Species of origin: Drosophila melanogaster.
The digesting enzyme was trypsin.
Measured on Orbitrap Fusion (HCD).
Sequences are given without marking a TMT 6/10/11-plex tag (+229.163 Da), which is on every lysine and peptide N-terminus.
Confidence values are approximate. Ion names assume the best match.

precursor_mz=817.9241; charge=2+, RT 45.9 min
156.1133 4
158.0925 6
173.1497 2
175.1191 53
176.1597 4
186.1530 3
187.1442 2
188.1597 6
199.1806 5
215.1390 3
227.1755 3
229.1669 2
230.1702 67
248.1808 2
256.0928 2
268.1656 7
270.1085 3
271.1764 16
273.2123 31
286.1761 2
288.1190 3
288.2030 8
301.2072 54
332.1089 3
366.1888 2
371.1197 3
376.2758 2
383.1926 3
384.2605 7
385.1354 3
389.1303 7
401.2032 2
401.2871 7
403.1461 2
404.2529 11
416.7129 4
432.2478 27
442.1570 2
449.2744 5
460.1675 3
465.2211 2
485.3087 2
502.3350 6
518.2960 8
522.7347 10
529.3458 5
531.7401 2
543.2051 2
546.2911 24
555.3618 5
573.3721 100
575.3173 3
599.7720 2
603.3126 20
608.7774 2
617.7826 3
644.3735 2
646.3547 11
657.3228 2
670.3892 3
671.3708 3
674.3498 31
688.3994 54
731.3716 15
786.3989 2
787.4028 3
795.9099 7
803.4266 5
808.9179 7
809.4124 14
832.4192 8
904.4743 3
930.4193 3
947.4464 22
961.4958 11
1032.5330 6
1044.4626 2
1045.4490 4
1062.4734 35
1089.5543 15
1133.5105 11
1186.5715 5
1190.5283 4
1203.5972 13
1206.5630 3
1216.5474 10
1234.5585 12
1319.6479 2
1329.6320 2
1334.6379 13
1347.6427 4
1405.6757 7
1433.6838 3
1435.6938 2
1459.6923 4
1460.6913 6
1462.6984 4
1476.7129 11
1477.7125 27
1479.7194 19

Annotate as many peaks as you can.
  175.1191 y_1
  288.2030 y_2
  401.2871 y_3
  502.3350 y_4
  573.3721 y_5
  688.3994 y_6
  803.4266 y_7
  904.4743 y_8
  961.4958 y_9
  1032.5330 y_10
  1089.5543 y_11
  1203.5972 y_12
  1334.6379 y_13
  301.2072 b_1
  432.2478 b_2
  546.2911 b_3
  603.3126 b_4
  674.3498 b_5
  731.3716 b_6
  832.4192 b_7
  947.4464 b_8
  1062.4734 b_9
  1133.5105 b_10
  1234.5585 b_11
  1347.6427 b_12
  158.0925 y_1-NH3
  271.1764 y_2-NH3
  384.2605 y_3-NH3
  485.3087 y_4-NH3
  555.3618 y_5-H2O
  670.3892 y_6-H2O
  671.3708 y_6-NH3
  786.3989 y_7-NH3
  1186.5715 y_12-NH3
  657.3228 b_5-NH3
  930.4193 b_8-NH3
  1044.4626 b_9-H2O
  1045.4490 b_9-NH3
  1216.5474 b_11-H2O
  1329.6320 b_12-H2O
  273.2123 a_1
  404.2529 a_2
  518.2960 a_3
  575.3173 a_4
  646.3547 a_5
  1206.5630 a_11
  1319.6479 a_12
  808.9179 precursor-H2O²⁺
  809.4124 precursor-NH3²⁺
  187.1442 internal TL-CO
  199.1806 internal LI-CO
  215.1390 internal TL
  227.1755 internal LI
  268.1656 internal ATL-H2O
  270.1085 internal DAT-H2O
  286.1761 internal ATL
  288.1190 internal DAT
  332.1089 internal TDD
  389.1303 internal GTDD
  401.2032 internal DATL
  403.1461 internal TDDA
  230.1702 whole tag

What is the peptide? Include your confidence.
AMNGAGTDDATLIR
Est. probability: 0.99
Other candidates: nothing close

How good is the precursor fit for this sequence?
m/z (calc) = 817.9221; error = +2.4 ppm.